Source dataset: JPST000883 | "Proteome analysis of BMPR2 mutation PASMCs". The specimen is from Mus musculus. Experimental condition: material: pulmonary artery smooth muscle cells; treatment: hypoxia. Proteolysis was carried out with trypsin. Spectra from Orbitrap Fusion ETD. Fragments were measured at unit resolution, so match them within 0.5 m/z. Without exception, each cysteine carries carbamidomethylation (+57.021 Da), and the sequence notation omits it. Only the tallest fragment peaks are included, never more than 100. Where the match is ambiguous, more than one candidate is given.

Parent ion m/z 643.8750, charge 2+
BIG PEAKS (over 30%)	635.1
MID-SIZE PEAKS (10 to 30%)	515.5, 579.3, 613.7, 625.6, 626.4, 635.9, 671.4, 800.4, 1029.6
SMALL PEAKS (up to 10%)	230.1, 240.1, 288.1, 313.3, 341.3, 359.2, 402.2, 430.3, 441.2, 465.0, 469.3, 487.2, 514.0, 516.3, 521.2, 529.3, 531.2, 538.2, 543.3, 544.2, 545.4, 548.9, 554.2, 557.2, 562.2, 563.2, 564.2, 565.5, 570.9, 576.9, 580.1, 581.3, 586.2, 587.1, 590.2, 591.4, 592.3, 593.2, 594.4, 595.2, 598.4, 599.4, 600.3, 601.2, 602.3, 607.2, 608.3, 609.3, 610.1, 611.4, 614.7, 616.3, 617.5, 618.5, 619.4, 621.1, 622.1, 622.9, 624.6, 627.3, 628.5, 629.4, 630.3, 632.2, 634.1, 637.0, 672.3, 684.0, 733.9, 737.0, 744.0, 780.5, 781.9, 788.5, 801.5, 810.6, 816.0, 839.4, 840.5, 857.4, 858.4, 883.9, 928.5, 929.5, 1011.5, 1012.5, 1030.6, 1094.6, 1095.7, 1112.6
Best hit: EKTKEQLAALR, firm, 99%
Elemental formula: C55H99N17O18; Theoretical neutral mass: 1285.7354 Da; Intensity explained: 44%; Protein match: ATPase inhibitor, mitochondrial (Atp5if1, O35143); Residues: 61-71; Order not fixed by the main ion series: T3-K4, A8-L10
Identified fragments:
430.3  y(4)
543.3  y(5)
671.4  y(6)
800.4  y(7)
1029.6  y(9)
515.5  y(9) 2+
579.3  y(10) 2+
616.3  b(5)
857.4  b(7)
1112.6  b(10)
240.1  b(2)-H2O
469.3  b(4)-H2O
598.4  b(5)-H2O
839.4  b(7)-H2O
1094.6  b(10)-H2O
635.1  p-H2O 2+
544.2  y(5) iso1
672.3  y(6) iso1
801.5  y(7) iso1
1030.6  y(9) iso1